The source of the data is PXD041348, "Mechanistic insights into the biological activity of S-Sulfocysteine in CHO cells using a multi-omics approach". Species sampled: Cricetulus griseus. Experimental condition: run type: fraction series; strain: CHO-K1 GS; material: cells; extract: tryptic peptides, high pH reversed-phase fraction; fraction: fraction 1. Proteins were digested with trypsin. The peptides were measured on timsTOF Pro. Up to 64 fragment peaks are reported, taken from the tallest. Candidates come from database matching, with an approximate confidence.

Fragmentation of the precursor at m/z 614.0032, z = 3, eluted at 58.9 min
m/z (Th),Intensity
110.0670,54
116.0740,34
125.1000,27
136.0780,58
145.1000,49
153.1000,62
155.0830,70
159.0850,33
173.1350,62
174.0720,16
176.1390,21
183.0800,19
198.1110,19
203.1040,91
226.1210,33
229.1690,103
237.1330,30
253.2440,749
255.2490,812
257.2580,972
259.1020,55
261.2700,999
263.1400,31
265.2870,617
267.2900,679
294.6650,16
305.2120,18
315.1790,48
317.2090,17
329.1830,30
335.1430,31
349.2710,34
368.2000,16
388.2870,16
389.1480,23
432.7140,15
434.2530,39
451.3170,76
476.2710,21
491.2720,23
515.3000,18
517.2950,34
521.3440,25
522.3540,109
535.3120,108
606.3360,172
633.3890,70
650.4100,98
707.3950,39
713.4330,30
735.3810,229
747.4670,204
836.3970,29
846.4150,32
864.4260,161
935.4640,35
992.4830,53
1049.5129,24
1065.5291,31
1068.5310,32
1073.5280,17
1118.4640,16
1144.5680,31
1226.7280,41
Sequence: [TMTpro]-ETAEEAGTPQAK[TMTpro]
Est. probability: 0.99
Mods: a TMTpro tag on the N-terminus and a TMTpro tag on K12 | Molecular formula: C66[13C]14H132N16[15N]4O28 | Monoisotopic mass: 1838.9871 Da | Matched intensity: 19% | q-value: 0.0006 | Observed mass: 1838.988 Da | Order not shown by the fragments: none
Interpreted peaks: tag ion (305.2120); b1 (434.2530); y1 (451.3170); b2-H2O (517.2950); y2 (522.3540); b2 (535.3120); b3 (606.3360); y3-NH3 (633.3890); y3 (650.4100); b4 (735.3810); y4 (747.4670); b5-H2O (846.4150); b5 (864.4260); b6 (935.4640); b7 (992.4830)